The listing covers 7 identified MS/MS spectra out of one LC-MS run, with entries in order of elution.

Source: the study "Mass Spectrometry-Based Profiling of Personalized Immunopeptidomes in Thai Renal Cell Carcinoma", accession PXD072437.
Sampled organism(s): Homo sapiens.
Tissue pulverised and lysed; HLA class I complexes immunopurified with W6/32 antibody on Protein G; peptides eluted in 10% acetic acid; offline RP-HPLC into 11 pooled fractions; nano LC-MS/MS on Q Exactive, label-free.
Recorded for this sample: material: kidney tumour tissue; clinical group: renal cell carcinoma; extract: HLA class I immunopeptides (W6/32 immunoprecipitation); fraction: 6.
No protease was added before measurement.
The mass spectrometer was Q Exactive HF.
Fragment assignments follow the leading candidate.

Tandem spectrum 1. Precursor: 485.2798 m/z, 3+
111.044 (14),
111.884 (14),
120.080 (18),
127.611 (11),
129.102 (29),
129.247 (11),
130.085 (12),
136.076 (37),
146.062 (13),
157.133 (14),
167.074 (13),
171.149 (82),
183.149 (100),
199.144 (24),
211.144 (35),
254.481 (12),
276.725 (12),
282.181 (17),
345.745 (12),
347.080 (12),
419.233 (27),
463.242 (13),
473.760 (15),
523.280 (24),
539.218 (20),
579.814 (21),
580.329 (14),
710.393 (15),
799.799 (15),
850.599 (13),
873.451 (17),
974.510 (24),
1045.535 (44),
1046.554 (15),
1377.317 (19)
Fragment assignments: 710.393 y5 | 873.451 y6 | 974.510 y7 | 1045.535 y8 | 523.280 y8(2+) | 579.814 y9(2+) | 199.144 b2 | 129.102 y1-H2O | 130.085 y1-NH3 | 171.149 a2 | 136.076 imm Y
Best hit: VVPLATYMRIYK, 0.99
Modified residues: none | Share of listed intensity explained: 42% | Bond coverage: 6 of 11 | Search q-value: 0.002

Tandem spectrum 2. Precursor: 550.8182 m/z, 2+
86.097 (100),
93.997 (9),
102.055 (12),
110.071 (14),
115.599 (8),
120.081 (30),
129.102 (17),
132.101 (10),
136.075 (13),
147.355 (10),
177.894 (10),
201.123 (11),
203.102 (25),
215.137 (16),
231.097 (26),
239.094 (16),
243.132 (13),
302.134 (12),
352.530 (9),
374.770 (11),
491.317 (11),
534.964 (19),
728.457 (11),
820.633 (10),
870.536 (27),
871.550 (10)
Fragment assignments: 132.101 y1 | 728.457 y6 | 870.536 y8 | 231.097 b2 | 302.134 b3 | 203.102 a2 | 86.097 imm L/I | 102.055 imm E
Best hit: TEAALVRDIL, 0.90
Modified residues: none | Share of listed intensity explained: 49% | Bond coverage: 4 of 9 | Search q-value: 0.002

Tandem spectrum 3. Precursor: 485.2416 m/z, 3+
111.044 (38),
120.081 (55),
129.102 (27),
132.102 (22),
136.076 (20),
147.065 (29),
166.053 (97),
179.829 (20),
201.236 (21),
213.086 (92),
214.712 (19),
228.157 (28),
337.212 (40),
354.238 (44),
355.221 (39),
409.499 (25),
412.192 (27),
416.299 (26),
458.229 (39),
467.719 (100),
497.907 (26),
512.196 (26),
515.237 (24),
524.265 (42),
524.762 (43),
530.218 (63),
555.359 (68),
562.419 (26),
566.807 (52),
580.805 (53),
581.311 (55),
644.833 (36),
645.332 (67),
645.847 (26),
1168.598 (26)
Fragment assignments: 166.053 y1 | 530.218 b4 | 467.719 b7(2+) | 524.265 b8(2+) | 580.805 b9(2+) | 644.833 b10(2+) | 120.081 imm F | 524.762 b8(2+) iso1 | 581.311 b9(2+) iso1
Best hit: REEDFTRILQM[Oxidation], 0.99
Modified residues: oxidation on M11 | Share of listed intensity explained: 38% | Bond coverage: 5 of 10 | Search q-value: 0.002

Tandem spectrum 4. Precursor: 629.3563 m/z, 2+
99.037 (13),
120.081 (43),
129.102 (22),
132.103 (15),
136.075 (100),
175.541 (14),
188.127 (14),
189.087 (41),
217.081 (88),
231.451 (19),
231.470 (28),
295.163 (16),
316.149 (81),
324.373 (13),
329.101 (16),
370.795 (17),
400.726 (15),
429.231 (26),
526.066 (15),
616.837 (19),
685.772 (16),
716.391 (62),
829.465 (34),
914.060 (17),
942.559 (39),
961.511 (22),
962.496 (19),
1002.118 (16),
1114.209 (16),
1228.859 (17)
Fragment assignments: 132.103 y1 | 716.391 y7 | 829.465 y8 | 942.559 y9 | 217.081 b2 | 316.149 b3 | 429.231 b4 | 189.087 a2
Best hit: SEVLIGNLGDKL, 0.90
Modified residues: none | Share of listed intensity explained: 44% | Bond coverage: 5 of 11 | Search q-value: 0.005

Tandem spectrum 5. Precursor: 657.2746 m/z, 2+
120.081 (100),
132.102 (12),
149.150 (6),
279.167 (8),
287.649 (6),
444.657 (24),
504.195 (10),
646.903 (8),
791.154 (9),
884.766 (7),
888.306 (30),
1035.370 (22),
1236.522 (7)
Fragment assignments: 132.102 y1 | 279.167 y2 | 888.306 b7 | 444.657 b7(2+) | 1035.370 b8 | 120.081 imm F
Best hit: [Gln->pyro-Glu]-QEHHEEDFFL, 0.90
Modified residues: cyclisation to pyroglutamate on the N-terminus | Share of listed intensity explained: 78% | Bond coverage: 3 of 9 | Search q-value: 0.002

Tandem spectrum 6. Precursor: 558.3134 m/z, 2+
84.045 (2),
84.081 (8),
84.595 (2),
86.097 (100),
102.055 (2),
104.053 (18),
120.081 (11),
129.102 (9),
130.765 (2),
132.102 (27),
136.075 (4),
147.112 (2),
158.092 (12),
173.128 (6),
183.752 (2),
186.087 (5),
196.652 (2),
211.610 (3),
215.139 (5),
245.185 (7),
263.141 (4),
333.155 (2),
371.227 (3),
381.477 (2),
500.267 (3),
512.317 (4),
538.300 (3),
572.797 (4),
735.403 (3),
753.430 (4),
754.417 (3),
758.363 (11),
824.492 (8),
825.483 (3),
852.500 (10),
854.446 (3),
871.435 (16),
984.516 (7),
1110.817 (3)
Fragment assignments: 132.102 y1 | 245.185 y2 | 371.227 b3 | 500.267 b4 | 758.363 b6 | 871.435 b7 | 984.516 b8 | 84.045 imm E-H2O | 84.081 imm K-NH3 | 86.097 imm L/I | 102.055 imm E
Best hit: KELEEELLL, 0.99
Modified residues: none | Share of listed intensity explained: 57% | Bond coverage: 5 of 8 | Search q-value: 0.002

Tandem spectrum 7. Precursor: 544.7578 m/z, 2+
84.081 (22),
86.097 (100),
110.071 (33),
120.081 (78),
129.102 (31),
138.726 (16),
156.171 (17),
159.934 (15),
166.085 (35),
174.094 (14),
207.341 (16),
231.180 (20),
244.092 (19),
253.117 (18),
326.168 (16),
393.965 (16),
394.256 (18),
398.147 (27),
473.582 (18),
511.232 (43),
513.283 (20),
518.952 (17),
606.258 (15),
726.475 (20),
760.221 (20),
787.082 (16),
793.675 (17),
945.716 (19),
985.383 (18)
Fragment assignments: 166.085 y1 | 253.117 y2 | 398.147 b3 | 511.232 b4 | 86.097 imm L/I | 110.071 imm H | 120.081 imm F
Best hit: HEMIPLDSF, 0.98
Modified residues: none | Share of listed intensity explained: 46% | Bond coverage: 4 of 8 | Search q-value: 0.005